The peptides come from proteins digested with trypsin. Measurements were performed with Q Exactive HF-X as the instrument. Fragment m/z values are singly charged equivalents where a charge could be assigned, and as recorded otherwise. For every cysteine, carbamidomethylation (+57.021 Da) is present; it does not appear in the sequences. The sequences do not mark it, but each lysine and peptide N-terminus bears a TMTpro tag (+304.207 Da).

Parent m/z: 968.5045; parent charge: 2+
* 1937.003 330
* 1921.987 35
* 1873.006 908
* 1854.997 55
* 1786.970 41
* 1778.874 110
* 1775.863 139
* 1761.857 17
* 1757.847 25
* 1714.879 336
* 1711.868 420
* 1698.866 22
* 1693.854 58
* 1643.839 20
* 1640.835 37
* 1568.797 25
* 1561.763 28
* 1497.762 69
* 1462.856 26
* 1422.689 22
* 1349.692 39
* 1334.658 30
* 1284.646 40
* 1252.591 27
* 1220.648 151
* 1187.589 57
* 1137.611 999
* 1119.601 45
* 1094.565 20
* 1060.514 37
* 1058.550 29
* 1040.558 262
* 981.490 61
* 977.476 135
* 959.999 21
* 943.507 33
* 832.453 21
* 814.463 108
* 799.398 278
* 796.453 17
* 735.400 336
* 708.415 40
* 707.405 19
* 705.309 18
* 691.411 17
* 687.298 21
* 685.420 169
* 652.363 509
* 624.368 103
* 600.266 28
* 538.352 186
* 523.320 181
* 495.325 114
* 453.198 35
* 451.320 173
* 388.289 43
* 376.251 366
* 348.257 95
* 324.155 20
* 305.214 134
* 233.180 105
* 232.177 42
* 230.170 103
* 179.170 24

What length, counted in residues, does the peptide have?
11 residues long.

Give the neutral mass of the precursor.
Applying (m/z − 1.00728) × 2 yields 1934.994 Da.

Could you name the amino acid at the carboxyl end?
K, lysine.

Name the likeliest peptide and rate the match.
AFEM(ox)PPEEFSK
Conf.: 99%

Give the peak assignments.
1137.611 (y7) | 652.363 (b3) | 376.251 (b1) | 735.400 (b4-CH4SO) | 799.398 (b4) | 1040.558 (y6) | 538.352 (y2) | 523.320 (b2) | 451.320 (y1) | 685.420 (y3) | 1220.648 (y8-CH4SO) | 305.214 (intact tag) | 495.325 (a2) | 814.463 (y4) | 624.368 (a3) | 348.257 (a1) | 1187.589 (b8-CH4SO) | 1119.601 (y7-H2O) | 1284.646 (y8) | 1349.692 (y9-CH4SO) | 453.198 (int(PPEE)) | 943.507 (y5) | 1334.658 (b9-CH4SO) | 1058.550 (b7-CH4SO) | 600.266 (int(PPEEF)) | 687.298 (int(PPEEFS)) | 959.999 (prec-NH3 2+) | 832.453 (b5-CH4SO) | 324.155 (int(PPE)) | 796.453 (y4-H2O)

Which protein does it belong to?
Dematin (DMTN, A0A9F5N100), residues 390 to 400.

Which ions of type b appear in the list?
b1, b2, b3 and b4.